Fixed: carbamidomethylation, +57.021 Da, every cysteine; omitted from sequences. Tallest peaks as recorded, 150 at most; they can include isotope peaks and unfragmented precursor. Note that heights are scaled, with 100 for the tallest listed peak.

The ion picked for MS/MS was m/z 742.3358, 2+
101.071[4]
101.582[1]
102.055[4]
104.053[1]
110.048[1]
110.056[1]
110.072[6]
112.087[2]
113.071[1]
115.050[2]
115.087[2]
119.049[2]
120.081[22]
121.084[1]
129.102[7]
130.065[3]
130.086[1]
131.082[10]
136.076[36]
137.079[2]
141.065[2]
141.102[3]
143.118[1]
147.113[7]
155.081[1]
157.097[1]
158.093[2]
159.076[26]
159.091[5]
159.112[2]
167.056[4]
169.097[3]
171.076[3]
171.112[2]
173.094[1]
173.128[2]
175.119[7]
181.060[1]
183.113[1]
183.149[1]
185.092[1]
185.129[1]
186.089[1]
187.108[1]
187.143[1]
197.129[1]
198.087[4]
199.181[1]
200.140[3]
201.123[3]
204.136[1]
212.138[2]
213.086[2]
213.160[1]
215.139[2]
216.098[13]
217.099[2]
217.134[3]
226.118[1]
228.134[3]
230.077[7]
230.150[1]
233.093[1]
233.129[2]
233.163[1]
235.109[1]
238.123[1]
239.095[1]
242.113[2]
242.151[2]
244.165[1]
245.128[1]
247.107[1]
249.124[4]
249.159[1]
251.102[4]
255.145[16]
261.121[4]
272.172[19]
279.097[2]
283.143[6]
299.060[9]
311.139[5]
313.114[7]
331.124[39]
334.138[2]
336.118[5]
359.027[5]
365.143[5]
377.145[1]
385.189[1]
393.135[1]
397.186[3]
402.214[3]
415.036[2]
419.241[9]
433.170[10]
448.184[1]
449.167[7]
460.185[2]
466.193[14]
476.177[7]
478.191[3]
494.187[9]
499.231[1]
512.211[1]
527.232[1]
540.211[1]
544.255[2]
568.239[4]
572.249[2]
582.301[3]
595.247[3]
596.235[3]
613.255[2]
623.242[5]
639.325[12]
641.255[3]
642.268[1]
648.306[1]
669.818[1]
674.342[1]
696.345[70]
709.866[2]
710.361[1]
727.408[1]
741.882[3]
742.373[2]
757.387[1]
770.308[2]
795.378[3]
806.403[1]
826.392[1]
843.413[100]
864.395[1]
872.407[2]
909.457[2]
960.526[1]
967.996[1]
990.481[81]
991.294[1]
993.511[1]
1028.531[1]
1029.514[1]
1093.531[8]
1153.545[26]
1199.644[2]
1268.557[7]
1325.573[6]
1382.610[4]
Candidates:
  TGGDYFFGGYFPR (0.99)
PTMs: none
Molecular formula: C72H90N16O19
Monoisotopic mass: 1482.6568 Da
Error: +0.2 ppm
Bonds covered: 12 of 12
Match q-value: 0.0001
Neutral mass: 1482.657 Da
Peak labels: {"112.087": "imm(R-17)", "115.050": "int(GG)", "120.081": "imm(F)", "121.084": "imm(F) M+1", "131.082": "a2", "136.076": "imm(Y)", "137.079": "imm(Y) M+1", "141.065": "b2-18", "158.093": "y1-17", "159.076": "b2", "175.119": "y1", "198.087": "b3-18", "216.098": "b3", "217.099": "b3 M+1", "217.134": "int(FP-28)", "230.077": "int(GGD)", "245.128": "int(FP)", "251.102": "int(DY-28)", "255.145": "y2-17", "272.172": "y2", "279.097": "int(DY)", "283.143": "int(YF-28)", "311.139": "int(YF)", "313.114": "b4-18", "331.124": "b4", "336.118": "int(GDY)", "402.214": "y3-17", "419.241": "y3", "466.193": "a5", "476.177": "b5-18", "494.187": "b5", "582.301": "y4", "623.242": "b6-18", "639.325": "y5", "641.255": "b6", "696.345": "y6", "770.308": "b7-18", "826.392": "y7-17", "843.413": "y7", "990.481": "y8", "1153.545": "y9", "1382.610": "y12"}

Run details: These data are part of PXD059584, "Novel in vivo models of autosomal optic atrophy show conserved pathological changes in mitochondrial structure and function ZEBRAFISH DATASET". The sample was sourced from Danio rerio. The sample: material: larval heads. Protease: trypsin. Instrument: Q Exactive. The software merged each recognised isotope cluster into one peak at charge 1.